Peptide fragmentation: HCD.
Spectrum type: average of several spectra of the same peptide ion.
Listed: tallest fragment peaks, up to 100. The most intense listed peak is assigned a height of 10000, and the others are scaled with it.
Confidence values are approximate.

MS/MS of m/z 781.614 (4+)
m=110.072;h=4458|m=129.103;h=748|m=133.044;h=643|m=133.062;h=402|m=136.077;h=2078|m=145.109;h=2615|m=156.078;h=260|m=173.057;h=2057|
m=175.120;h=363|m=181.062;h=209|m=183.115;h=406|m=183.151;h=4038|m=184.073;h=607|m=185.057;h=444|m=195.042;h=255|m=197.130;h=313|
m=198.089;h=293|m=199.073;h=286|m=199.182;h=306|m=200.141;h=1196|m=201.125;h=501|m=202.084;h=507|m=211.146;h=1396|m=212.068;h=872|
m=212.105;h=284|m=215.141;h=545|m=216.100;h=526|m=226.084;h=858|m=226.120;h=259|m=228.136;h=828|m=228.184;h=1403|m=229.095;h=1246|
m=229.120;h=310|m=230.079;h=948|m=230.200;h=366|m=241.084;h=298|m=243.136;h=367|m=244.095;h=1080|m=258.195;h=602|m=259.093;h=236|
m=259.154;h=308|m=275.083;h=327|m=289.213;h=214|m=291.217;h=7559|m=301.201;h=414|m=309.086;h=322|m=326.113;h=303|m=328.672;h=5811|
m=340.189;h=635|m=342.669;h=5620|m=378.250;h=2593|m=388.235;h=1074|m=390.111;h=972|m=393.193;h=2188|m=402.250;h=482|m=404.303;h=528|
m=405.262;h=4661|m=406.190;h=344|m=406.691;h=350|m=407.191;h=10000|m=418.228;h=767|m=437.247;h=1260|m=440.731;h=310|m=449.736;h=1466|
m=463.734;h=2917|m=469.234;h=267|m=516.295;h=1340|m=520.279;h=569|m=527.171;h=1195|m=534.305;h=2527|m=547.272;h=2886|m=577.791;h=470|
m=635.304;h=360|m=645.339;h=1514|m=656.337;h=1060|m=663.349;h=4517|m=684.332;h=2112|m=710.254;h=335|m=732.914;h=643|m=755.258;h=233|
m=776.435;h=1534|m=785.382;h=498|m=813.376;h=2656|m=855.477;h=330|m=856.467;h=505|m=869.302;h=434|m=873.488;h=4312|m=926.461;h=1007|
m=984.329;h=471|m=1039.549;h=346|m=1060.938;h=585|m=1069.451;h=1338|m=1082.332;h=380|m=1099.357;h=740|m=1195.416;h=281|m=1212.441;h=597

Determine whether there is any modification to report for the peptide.
Yes, the peptide bears an iTRAQ 4-plex tag on the N-terminus, carbamidomethylation on C2, carbamidomethylation on C14 and an iTRAQ 4-plex tag on K23.

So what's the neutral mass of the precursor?
The value is 3122.427 Da, the product of (m/z − 1.00728) and 4.

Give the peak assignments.
291.217 is y1 +K[iTRAQ4plex], 405.262 is y2 +N, 534.305 is y3 +E, 663.349 is y4 +E, 776.435 is y5 +I, 873.488 is y6 +P, 437.247 is y6 2+, 258.195 is b1 +[iTRAQ4plex]-L, 418.228 is b2 +C[Carbamidomethyl], 547.272 is b3 +E, 684.332 is b4 +H, 342.669 is b4 2+, 813.376 is b5 +E, 407.191 is b5 2+, 926.461 is b6 +I, 463.734 is b6 2+, 1039.549 is b7 +I, 520.279 is b7 2+, 577.791 is b8 2+ +D, 635.304 is b9 2+ +D, 1069.451 is b16 2+, 388.235 is y2-NH3, 516.295 is y3-H2O, 645.339 is y4-H2O, 855.477 is y6-H2O, 856.467 is y6-NH3, 1060.938 is b16-NH3 2+, 230.200 is a1, 656.337 is a4, 785.382 is a5, 183.151 is IP-CO internal, 201.125 is ID-CO internal, 202.084 is DN-CO internal, 211.146 is IP internal, 215.141 is EI-CO internal, 216.100 is EN-CO internal, 226.084 is EN-H2O internal, 229.095 is NN internal, 229.120 is ID internal, 230.079 is DN internal, 241.084 is EE-H2O internal, 243.136 is EI internal, 244.095 is EN internal, 259.093 is EE internal, 275.083 is C[Carbamidomethyl]N internal, 340.189 is PIE internal, 390.111 is C[Carbamidomethyl]ND internal, 469.234 is PIEE internal, 527.171 is HC[Carbamidomethyl]ND internal, 110.072 is Imm-H, 133.044 is Imm-C(cam), 145.109 is tag ion

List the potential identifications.
[iTRAQ4plex]-LC[Carbamidomethyl]EHEIIDDNNNHC[Carbamidomethyl]NDIPIEENK[iTRAQ4plex]
ID confidence: firm

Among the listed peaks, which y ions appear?
y1, y2, y3, y4, y5 and y6.

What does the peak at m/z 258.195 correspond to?
What appears at m/z 258.195 is b1, namely the first residue (L), charge 1+.